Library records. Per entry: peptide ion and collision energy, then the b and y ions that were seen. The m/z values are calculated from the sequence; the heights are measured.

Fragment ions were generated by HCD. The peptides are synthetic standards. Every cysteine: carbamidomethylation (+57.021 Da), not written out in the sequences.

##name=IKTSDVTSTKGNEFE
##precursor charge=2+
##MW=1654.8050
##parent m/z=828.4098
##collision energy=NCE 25
| mz | Abundance | Ion |
| :--- | :--- | :--- |
| 148.060 | 0.08 | y1 |
| 242.186 | 0.80 | b2 |
| 295.129 | 0.27 | y2 |
| 343.234 | 0.26 | b3 |
| 424.171 | 0.03 | y3 |
| 430.266 | 0.04 | b4 |
| 545.293 | 0.35 | b5 |
| 595.236 | 0.08 | y5 |
| 616.828 | 0.05 | b12^2 |
| 644.361 | 0.41 | b6 |
| 681.349 | 0.55 | b13^2 |
| 707.820 | 0.02 | y13^2 |
| 723.331 | 0.21 | y6 |
| 745.409 | 0.22 | b7 |
| 754.883 | 1.00 | b14^2 |
| 771.868 | 0.63 | y14^2 |
| 824.378 | 0.17 | y7 |
| 832.441 | 0.09 | b8 |
| 911.411 | 0.30 | y8 |
| 933.489 | 0.08 | b9 |
| 1012.458 | 0.68 | y9 |
| 1061.584 | 0.16 | b10 |
| 1111.527 | 0.30 | y10 |
| 1118.605 | 0.03 | b11 |
| 1226.554 | 0.13 | y11 |
| 1232.648 | 0.06 | b12 |
| 1313.586 | 0.25 | y12 |
| 1361.691 | 0.10 | b13 |
| 1414.633 | 0.77 | y13 |

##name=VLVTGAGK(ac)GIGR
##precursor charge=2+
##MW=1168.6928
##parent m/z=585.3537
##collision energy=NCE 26
| mz | Abundance | Ion |
| :--- | :--- | :--- |
| 175.119 | 0.02 | y1 |
| 213.160 | 0.79 | b2 |
| 232.140 | 0.12 | y2 |
| 312.228 | 0.19 | b3 |
| 345.224 | 0.02 | y3 |
| 379.219 | 0.04 | y8^2 |
| 402.246 | 0.14 | y4 |
| 413.276 | 0.09 | b4 |
| 429.743 | 0.19 | y9^2 |
| 479.277 | 0.32 | y10^2 |
| 535.819 | 0.05 | y11^2 |
| 541.334 | 0.04 | b6 |
| 572.352 | 0.05 | y5 |
| 629.373 | 0.27 | y6 |
| 700.410 | 0.16 | y7 |
| 757.432 | 0.60 | y8 |
| 768.461 | 0.03 | b8 |
| 825.483 | 0.01 | b9 |
| 858.479 | 1.00 | y9 |
| 938.567 | 0.03 | b10 |
| 957.548 | 0.61 | y10 |
| 1070.632 | 0.03 | y11 |

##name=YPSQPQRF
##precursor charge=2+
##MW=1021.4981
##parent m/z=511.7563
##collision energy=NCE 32
| mz | Abundance | Ion |
| :--- | :--- | :--- |
| 166.086 | 0.03 | y1 |
| 261.123 | 0.15 | b2 |
| 322.187 | 0.04 | y2 |
| 348.155 | 0.04 | b3 |
| 430.225 | 0.60 | y7^2 |
| 476.214 | 0.04 | b4 |
| 547.299 | 1.00 | y4 |
| 675.357 | 0.20 | y5 |
| 762.389 | 0.94 | y6 |
| 859.442 | 0.38 | y7 |

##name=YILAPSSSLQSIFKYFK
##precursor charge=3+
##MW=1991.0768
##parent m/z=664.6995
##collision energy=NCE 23
| mz | Abundance | Ion |
| :--- | :--- | :--- |
| 277.155 | 0.35 | b2 |
| 390.239 | 0.12 | b3 |
| 461.276 | 0.07 | b4 |
| 766.411 | 0.59 | y13^2 |
| 801.930 | 0.28 | y14^2 |
| 858.472 | 1.00 | y15^2 |
| 915.014 | 0.03 | y16^2 |

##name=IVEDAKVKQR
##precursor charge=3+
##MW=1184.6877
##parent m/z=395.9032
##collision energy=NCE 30
| mz | Abundance | Ion |
| :--- | :--- | :--- |
| 175.119 | 0.18 | y1 |
| 213.160 | 0.15 | b2 |
| 303.178 | 0.10 | y2 |
| 329.722 | 0.11 | y5^2 |
| 365.240 | 0.59 | y6^2 |
| 422.754 | 0.33 | y7^2 |
| 431.272 | 0.37 | y3 |
| 487.275 | 0.89 | y8^2 |
| 530.341 | 0.49 | y4 |
| 536.809 | 1.00 | y9^2 |
| 658.436 | 0.15 | y5 |
| 729.473 | 0.10 | y6 |
| 844.500 | 0.16 | y7 |
| 973.543 | 0.04 | y8 |

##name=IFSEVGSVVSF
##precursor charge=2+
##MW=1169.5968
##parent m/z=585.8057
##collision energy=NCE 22
| mz | Abundance | Ion |
| :--- | :--- | :--- |
| 166.086 | 1.00 | y1 |
| 253.118 | 0.86 | y2 |
| 261.160 | 0.09 | b2 |
| 352.187 | 0.07 | y3 |
| 451.255 | 0.06 | y4 |
| 477.234 | 0.27 | b4 |
| 576.303 | 0.17 | b5 |
| 595.309 | 0.09 | y6 |
| 694.377 | 0.07 | y7 |
| 720.356 | 0.04 | b7 |
| 819.425 | 0.23 | b8 |
| 918.493 | 0.20 | b9 |
| 1005.525 | 0.27 | b10 |

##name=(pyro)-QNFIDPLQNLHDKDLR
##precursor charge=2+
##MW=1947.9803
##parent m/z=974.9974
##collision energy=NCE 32
| mz | Abundance | Ion |
| :--- | :--- | :--- |
| 175.119 | 0.13 | y1 |
| 226.082 | 0.02 | b2 |
| 288.203 | 1.00 | y2 |
| 373.151 | 0.34 | b3 |
| 403.230 | 0.08 | y3 |
| 486.235 | 0.13 | b4 |
| 531.325 | 0.21 | y4 |
| 569.802 | 0.06 | y9^2 |
| 601.262 | 0.09 | b5 |
| 626.344 | 0.04 | y10^2 |
| 646.352 | 0.14 | y5 |
| 674.870 | 0.93 | y11^2 |
| 698.314 | 0.07 | b6 |
| 732.384 | 0.10 | y12^2 |
| 783.411 | 0.24 | y6 |
| 788.926 | 0.02 | y13^2 |
| 811.398 | 0.01 | b7 |
| 862.460 | 0.01 | y14^2 |
| 896.495 | 0.11 | y7 |
| 1010.538 | 0.23 | y8 |
| 1138.596 | 0.13 | y9 |
| 1166.584 | 0.01 | b10 |
| 1251.680 | 0.05 | y10 |
| 1348.733 | 0.30 | y11 |
| 1418.670 | 0.02 | b12 |
| 1463.760 | 0.10 | y12 |
| 1576.844 | 0.01 | y13 |
| 1661.792 | 0.03 | b14 |